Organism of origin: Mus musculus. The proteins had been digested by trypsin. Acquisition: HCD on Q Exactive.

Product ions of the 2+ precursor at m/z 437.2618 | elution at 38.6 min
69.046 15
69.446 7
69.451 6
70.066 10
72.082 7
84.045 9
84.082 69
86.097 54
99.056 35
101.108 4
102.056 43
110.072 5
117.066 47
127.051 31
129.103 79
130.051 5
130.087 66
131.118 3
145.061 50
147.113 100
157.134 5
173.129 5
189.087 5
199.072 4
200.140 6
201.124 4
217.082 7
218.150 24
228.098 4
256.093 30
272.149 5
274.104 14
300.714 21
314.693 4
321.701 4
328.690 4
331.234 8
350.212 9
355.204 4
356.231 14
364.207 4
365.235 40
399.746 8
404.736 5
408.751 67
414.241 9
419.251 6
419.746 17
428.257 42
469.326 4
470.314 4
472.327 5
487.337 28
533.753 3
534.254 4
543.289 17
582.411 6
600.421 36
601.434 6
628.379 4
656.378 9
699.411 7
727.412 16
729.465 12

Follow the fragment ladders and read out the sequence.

The precursor ion at m/z 437.2618 carries charge 2+, so its neutral mass is 872.509 Da.

y series, C-terminal end first, starting from the mass of water plus a proton (19.018):
y1 147.113: +128.095 = K
y2 218.150: +71.037 = A
y3 331.234: +113.084 = L/I
y4 487.337: +156.103 = R
y5 600.421: +113.084 = L/I
y6 729.465: +129.044 = E
The last y ion falls 144.05 short of MH+, which corresponds to a gap, perhaps G + S

Series: b; read from: N-terminus; start: a proton (1.007):
b2 145.061: +144.054 = a gap, perhaps G + S
b3 274.104: +129.043 = E
b5 543.289: +269.185 = a gap, perhaps L/I + R
b6 656.378: +113.089 = L/I
b7 727.412: +71.034 = A
From the final b ion to the whole peptide (MH+ minus water): 128.09 = K

These singly charged ions give only part of the sequence: [144.054 Da]ELRLAK. L stands for leucine or isoleucine, which have the same mass.

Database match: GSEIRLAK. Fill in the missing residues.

The gap of 144.054 is GS, calculated 144.053.
Whole peptide: calculated 872.508 Da, measured 872.509.

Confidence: very strong
Annotation:
147.113 → y1
129.103 → y1-H2O
84.082 → immonium K-NH3
408.751 → y7^2
130.087 → y1-NH3
86.097 → immonium L/I
145.061 → b2
117.066 → a2
102.056 → immonium E
428.257 → parent-H2O^2
365.235 → y6^2
600.421 → y5
127.051 → b2-H2O
256.093 → b3-H2O
487.337 → y4
218.150 → y2
300.714 → y5^2
543.289 → b5
727.412 → b7
356.231 → y6-H2O^2
274.104 → b3
729.465 → y6
84.045 → immonium E-H2O
656.378 → b6
331.234 → y3
399.746 → y7-H2O^2
699.411 → a7
217.082 → internal-SE
200.140 → y2-H2O
189.087 → internal-SE-CO
272.149 → b5^2
201.124 → y2-NH3
355.204 → b7-H2O^2
199.072 → internal-SE-H2O
101.108 → immonium K
628.379 → a6
470.314 → y4-NH3
469.326 → y4-H2O
364.207 → b7^2
328.690 → b6^2